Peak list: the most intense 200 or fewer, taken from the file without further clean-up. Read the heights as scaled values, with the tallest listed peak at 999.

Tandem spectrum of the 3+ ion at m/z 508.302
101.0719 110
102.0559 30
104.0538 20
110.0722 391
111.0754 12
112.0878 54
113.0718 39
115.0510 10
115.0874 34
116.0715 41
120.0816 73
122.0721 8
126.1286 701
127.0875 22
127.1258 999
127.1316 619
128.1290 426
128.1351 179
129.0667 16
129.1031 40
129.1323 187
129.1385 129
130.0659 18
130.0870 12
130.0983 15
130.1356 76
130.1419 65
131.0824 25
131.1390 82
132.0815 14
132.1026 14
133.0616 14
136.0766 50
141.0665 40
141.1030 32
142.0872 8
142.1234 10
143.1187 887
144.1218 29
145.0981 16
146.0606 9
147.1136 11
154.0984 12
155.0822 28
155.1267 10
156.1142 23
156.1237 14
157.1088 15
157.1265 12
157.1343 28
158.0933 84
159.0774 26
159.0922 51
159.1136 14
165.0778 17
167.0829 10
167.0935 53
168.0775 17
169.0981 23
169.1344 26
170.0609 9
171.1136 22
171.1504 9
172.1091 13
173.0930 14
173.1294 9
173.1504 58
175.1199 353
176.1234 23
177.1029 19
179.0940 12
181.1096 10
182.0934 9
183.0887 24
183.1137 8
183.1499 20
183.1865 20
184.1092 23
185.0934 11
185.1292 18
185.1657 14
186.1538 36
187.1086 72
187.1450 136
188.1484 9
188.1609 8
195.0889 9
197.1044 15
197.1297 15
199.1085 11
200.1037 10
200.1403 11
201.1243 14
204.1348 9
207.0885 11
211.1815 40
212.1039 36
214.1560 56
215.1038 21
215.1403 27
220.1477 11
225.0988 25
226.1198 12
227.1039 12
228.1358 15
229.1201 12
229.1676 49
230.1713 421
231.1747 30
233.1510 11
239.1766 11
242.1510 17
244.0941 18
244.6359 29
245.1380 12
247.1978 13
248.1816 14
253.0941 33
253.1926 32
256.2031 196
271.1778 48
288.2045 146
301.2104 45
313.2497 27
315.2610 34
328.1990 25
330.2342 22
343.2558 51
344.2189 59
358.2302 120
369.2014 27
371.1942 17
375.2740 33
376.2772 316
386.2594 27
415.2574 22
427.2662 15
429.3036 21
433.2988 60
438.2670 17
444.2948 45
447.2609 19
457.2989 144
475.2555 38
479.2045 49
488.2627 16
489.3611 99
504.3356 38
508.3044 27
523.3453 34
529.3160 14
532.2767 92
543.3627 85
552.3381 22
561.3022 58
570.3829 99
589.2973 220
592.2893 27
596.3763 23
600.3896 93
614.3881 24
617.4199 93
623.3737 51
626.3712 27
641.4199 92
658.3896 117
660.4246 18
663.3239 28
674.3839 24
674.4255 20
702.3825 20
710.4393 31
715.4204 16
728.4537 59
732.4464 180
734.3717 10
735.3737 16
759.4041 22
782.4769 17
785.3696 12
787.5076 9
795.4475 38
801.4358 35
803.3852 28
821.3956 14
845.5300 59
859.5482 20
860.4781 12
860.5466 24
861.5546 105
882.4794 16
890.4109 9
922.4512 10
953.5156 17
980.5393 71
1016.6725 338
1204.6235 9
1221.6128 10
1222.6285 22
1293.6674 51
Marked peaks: 175.12 [y1 +R], 288.20 [y2 +I], 444.29 [y4 +VG], 543.36 [y5 +V], 658.39 [y6 +D], 795.45 [y7 +H], 882.48 [y8 +S], 953.52 [y9 +A], 358.23 [b1 +[+229.1629]-Q], 457.30 [b2 +V], 570.38 [b3 +L], 641.42 [b4 +A], 728.45 [b5 +S], 980.54 [b7 +HD], 157.11 [y1-H2O], 158.09 [y1-NH3], 271.18 [y2-NH3], 328.20 [y3-NH3], 427.27 [y4-NH3], 710.44 [b5-H2O], 330.23 [a1], 429.30 [a2], 508.30 [prec+++], 371.19 [int DVVG], 101.07 [imm(Q)], 110.07 [imm(H)], 112.09 [imm(R-NH3)], 230.17 [whole tag], 126.13 [tag reporter], 127.13 [tag reporter], 127.13 [tag reporter], 128.13 [tag reporter], 128.14 [tag reporter], 129.13 [tag reporter], 129.14 [tag reporter], 130.14 [tag reporter], 130.14 [tag reporter], 131.14 [tag reporter], 111.08 [imm(H) isotope], 176.12 [y1 isotope], 231.17 [whole tag isotope]
Candidates:
- [+229.1629]-QVLASHDVVGIR - 99%
PTMs: a TMT 6/10/11-plex tag on the N-terminus
From protein: D-3-phosphoglycerate dehydrogenase (serA4, Q0K308)
Position in protein: 44-55
Species: Cupriavidus necator
Precursor neutral mass: 1521.884 Da

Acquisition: The sample originates from Cupriavidus necator H16. Sample details: strain: H16; material: cells. The digesting enzyme was trypsin. For these measurements the instrument was Q Exactive. Note that fragments of known charge are reported as if singly charged.